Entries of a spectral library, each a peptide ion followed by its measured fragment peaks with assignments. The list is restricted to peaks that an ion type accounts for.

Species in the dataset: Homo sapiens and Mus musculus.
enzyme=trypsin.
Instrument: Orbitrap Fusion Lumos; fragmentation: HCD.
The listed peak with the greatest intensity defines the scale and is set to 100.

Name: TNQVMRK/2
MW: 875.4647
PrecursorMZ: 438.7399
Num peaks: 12
147.1127 50 y1
216.0977 35 b2
322.6804 9 y5-NH3²⁺
344.1565 18 b3
388.2160 25 y6²⁺
430.2288 12 parent-NH3²⁺
434.2549 50 y3
533.3237 69 y4
644.3550 14 y5-NH3
661.3817 100 y5
758.3983 18 y6-NH3
775.4243 14 y6
Chance of being right: 0.99

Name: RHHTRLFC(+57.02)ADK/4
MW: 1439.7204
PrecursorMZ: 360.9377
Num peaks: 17
147.1127 98 y1
147.5872 65 b2²⁺
207.1122 22 b3-H2O²⁺
262.1399 47 y2
266.1726 43 a2
277.1409 28 b2-NH3
294.1677 100 b2
333.1770 22 y3
336.1782 24 b5-NH3²⁺
344.6914 27 b5²⁺
465.7619 21 b7-H2O²⁺
474.7686 53 b7²⁺
493.2080 31 y4
505.7589 45 y8²⁺
532.2742 23 b4
546.2708 16 b8-NH3²⁺
554.7833 32 b8²⁺
Chance of being right: 0.99

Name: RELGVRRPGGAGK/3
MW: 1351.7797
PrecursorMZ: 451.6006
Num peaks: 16
147.1126 12 y1
204.1347 4 y2
283.1400 4 internal-PGGA
286.1508 7 b2
425.7551 4 b7-NH3²⁺
434.2670 8 b7²⁺
445.5973 13 parent-H2O³⁺
445.9258 100 parent-NH3³⁺
486.2672 9 y6
502.7926 3 b9-NH3²⁺
531.3011 10 b10-NH3²⁺
534.3250 13 y11²⁺
566.8198 11 b11-NH3²⁺
595.3314 12 b12-NH3²⁺
598.8451 3 y12²⁺
603.8427 5 b12²⁺
Chance of being right: 0.99